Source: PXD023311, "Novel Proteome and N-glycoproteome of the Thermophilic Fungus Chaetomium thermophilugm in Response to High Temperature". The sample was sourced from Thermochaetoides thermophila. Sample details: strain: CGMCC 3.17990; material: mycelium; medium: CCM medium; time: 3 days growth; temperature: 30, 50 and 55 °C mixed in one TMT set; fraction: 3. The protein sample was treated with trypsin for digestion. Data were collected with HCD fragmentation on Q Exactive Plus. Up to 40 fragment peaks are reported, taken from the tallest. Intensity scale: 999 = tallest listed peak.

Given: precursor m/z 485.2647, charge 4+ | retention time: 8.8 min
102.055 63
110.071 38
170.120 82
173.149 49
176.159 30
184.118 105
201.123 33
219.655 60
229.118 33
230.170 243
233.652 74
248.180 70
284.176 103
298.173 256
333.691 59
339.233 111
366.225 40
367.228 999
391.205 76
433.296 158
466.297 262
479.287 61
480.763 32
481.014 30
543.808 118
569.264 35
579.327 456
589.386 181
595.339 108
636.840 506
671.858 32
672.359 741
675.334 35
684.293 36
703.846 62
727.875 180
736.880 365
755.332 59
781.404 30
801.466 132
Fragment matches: none
Call: no peptide assigned